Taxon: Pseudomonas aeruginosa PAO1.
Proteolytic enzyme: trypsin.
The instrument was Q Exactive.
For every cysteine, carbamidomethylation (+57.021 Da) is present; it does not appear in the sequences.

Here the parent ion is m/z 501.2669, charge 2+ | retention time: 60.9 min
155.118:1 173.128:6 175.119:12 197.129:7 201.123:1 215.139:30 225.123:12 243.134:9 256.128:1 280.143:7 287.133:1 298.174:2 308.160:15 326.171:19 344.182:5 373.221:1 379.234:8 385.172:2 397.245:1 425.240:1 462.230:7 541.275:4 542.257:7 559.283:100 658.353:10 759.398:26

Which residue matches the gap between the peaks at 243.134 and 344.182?
Between the peaks lies a gap of 101.048, matching threonine (T), for which the residue mass is 101.048.

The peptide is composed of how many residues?
Its length is 9 residues.

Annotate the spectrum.
175.12	y1
462.23	y4
559.28	y5
280.14	y5²⁺
658.35	y6
759.40	y7
243.13	b2
344.18	b3
287.13	y2-NH3
541.28	y5-H2O
542.26	y5-NH3
225.12	b2-H2O
326.17	b3-H2O
425.24	b4-H2O
215.14	a2
173.13	internal-TV-CO
197.13	internal-VP
201.12	internal-TV
256.13	internal-PSA
298.17	internal-TVP
385.17	internal-PSAE

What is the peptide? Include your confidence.
ELTVPSAER - very high, 99%